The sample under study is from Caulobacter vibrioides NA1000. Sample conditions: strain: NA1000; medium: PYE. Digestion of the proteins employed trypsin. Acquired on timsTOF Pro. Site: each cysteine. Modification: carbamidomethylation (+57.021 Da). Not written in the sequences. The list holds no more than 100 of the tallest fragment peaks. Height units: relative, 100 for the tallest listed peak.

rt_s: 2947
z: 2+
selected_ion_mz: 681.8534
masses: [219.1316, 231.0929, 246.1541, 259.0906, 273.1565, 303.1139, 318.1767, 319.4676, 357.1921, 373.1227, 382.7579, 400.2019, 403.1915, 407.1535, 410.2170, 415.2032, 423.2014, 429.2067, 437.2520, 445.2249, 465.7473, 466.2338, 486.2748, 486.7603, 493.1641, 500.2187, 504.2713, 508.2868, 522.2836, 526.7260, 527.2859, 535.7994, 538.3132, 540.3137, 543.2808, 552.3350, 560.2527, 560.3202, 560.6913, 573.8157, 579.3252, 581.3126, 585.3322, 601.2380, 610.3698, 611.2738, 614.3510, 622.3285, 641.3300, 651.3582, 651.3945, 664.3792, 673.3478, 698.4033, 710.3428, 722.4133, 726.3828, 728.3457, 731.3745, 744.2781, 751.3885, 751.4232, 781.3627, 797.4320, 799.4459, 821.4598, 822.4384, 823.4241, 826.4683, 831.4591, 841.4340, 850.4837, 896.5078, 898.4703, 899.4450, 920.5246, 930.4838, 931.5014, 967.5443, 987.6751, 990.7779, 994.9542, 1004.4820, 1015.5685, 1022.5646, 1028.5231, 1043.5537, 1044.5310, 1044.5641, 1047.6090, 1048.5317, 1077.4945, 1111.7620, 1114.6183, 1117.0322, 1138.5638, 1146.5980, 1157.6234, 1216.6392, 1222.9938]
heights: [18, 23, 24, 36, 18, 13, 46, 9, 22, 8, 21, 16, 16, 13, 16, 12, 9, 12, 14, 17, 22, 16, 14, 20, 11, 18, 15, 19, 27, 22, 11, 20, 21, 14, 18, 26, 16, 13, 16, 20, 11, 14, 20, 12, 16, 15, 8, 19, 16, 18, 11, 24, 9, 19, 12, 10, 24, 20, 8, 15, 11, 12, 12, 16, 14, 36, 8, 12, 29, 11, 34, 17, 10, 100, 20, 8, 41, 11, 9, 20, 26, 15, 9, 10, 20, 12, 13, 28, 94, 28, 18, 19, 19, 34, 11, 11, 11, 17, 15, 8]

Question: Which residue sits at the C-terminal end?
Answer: The residue is glutamate (E).

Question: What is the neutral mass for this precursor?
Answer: The calculation (m/z − 1.00728) × 2 returns 1361.692 Da.

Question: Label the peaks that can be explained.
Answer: 318.1767: b3 | 465.7473: b9^2 | 504.2713: y5 | 522.2836: b10^2 | 641.3300: y6 | 673.3478: parent-NH3^2 | 710.3428: y7-H2O | 728.3457: y7 | 823.4241: y8-H2O | 841.4340: y8 | 898.4703: y9 | 930.4838: b9 | 1015.5685: a10 | 1043.5537: b10 | 1114.6183: b11

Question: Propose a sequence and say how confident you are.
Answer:
  FAVFGLSHALATE | confident